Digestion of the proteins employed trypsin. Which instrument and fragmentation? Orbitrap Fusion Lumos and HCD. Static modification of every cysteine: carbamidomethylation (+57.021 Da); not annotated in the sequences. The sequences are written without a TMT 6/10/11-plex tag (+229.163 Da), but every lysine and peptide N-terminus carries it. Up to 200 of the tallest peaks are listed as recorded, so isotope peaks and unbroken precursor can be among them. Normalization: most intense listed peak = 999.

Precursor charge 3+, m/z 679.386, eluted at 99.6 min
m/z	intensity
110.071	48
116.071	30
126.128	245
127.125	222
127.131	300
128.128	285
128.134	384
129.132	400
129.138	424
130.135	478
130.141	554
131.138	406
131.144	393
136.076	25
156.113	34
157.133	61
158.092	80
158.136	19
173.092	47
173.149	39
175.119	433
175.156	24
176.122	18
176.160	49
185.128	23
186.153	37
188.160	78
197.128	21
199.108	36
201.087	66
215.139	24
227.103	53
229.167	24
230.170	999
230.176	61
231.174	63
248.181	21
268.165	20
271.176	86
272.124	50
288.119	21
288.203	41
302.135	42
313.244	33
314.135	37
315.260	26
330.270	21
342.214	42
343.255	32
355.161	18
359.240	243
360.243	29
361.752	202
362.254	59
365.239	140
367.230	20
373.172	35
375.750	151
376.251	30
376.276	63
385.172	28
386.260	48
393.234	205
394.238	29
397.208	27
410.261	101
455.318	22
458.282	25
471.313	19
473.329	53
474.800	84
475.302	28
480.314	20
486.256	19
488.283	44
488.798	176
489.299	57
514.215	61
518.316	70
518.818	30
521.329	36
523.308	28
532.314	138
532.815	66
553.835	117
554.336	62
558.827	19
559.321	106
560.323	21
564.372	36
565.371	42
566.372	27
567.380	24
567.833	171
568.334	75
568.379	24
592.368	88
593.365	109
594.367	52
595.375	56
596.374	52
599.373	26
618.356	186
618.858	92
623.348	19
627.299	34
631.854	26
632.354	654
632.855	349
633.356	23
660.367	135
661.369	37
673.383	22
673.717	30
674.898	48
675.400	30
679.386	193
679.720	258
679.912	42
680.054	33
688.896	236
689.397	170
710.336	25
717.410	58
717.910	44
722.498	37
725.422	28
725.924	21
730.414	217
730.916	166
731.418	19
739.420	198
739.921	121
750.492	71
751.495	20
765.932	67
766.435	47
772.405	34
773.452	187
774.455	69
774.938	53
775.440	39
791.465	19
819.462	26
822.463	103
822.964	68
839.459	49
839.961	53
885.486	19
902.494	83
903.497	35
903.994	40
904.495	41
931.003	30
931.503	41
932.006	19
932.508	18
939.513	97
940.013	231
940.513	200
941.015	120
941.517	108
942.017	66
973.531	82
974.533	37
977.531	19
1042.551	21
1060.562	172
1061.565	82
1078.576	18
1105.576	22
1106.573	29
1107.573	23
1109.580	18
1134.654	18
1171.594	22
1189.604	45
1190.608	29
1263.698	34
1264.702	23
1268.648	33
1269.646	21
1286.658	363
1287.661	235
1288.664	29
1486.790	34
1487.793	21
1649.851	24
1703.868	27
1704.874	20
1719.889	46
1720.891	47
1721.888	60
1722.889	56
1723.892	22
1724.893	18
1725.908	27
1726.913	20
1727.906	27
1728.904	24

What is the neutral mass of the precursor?
The calculation (m/z − 1.00728) × 3 returns 2035.136 Da.

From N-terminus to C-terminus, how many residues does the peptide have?
Peptide length = 14 residues.

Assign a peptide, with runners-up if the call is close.
YKPESAELTAEAIR
Conf.: secure

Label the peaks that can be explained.
reporter (126.13), reporter (127.13), reporter (127.13), reporter (128.13), reporter (128.13), reporter (129.13), reporter (129.14), reporter (130.14), reporter (130.14), reporter (131.14), reporter (131.14), imm. Y (136.08), int. AI-CO (157.13), y1-NH3 (158.09), int. AI-CO 13C (158.14), int. TA (173.09), y1 (175.12), y1 13C (176.12), int. AI (185.13), int. LT-H2O (197.13), int. PE-CO (199.11), int. AE (201.09), int. LT (215.14), int. PE (227.10), cleaved tag (230.17), cleaved tag 13C (231.17), y2-NH3 (271.18), int. AEA (272.12), int. ESA (288.12), y2 (288.20), int. TAE (302.14), int. PES (314.14), y3-NH3 (342.21), y3 (359.24), y3 13C (360.24), a1 (365.24), int. TAEA (373.17), b2^2 (375.75), b2^2 13C (376.25), int. PESA (385.17), b1 (393.23), b1 13C (394.24), y11^3 (397.21), int. KP (455.32), y4 (488.28), b4^2 (488.80), b4^2 13C (489.30), int. PESAE (514.22), b5-H2O^2 (523.31), b5^2 (532.31), b5^2 13C (532.82), b6-H2O^2 (558.83), y5 (559.32), y5 13C (560.32), b6^2 (567.83), b6^2 13C (568.33), b7-H2O^2 (623.35), int. PESAEL (627.30), b7^2 (632.35), b7^2 13C (632.86), b7^2 13C2 (633.36), y6 (660.37), y6 13C (661.37), precursor-H2O^3 (673.38), precursor-NH3^3 (673.72), precursor^3 (679.39), precursor^3 13C (679.72), precursor^3 13C2 (680.05), b8^2 (688.90), b8^2 13C (689.40), a2 (722.50), b9-H2O^2 (730.41), b9-H2O^2 13C (730.92), b9-H2O^2 13C2 (731.42), b9^2 (739.42), b9^2 13C (739.92), b2 (750.49), b2 13C (751.50), b10-H2O^2 (765.93), b10-H2O^2 13C (766.44), y7 (773.45), y7 13C (774.46), b10^2 (774.94), b10^2 13C (775.44), y13^2 (822.46), y13^2 13C (822.96), b11^2 (839.46), b11^2 13C (839.96), y8 (902.49), y8 13C (903.50), y9 (973.53), y9 13C (974.53), y10-H2O (1042.55), y10 (1060.56), y10 13C (1061.57), b6 (1134.65), y11-H2O (1171.59), y11 (1189.60), y11 13C (1190.61), b7 (1263.70), b7 13C (1264.70), y12-H2O (1268.65), y12-H2O 13C (1269.65), y12 (1286.66), y12 13C (1287.66), y12 13C2 (1288.66)